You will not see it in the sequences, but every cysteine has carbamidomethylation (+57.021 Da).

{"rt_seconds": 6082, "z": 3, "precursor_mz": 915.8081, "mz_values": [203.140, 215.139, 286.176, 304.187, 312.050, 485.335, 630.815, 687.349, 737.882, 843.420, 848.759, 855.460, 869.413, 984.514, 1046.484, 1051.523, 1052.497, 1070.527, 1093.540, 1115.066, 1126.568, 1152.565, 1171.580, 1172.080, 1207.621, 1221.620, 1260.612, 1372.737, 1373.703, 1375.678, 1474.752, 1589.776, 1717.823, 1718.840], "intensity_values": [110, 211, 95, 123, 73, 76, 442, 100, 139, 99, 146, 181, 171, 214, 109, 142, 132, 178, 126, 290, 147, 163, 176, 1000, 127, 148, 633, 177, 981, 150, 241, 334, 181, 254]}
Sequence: TLAEGQRVEFEITN(deam)GAKGPSAANVTAL - 0.95
Modifications: deamidation on N14; Chemical formula: C118H193N33O42; Monoisotopic mass: 2744.3981 Da; Share of listed intensity explained: 74%; Observed mass: 2744.402 Da
Identified fragments:
203.140,y2
215.139,b2
286.176,b3
304.187,y3
630.815,b11^2
687.349,b12^2
737.882,b13^2
855.460,b8
984.514,b9
1070.527,b21-18^2
1115.066,b22^2
1172.080,b23^2
1221.620,b24^2
1260.612,b11
1373.703,b12
1474.752,b13
1589.776,b14
1717.823,b16
1718.840,b16 iso1

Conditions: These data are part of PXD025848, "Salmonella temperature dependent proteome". The sample analysed here came from Salmonella enterica subsp. enterica serovar Typhimurium str. 14028S. Sample details: strain: 14028s (NCTC 12023); genotype: wild type; material: whole cell lysate; treatment: growth temperature 20 °C; medium: LB medium. The proteins had been digested by trypsin. The measurements were made on Q Exactive.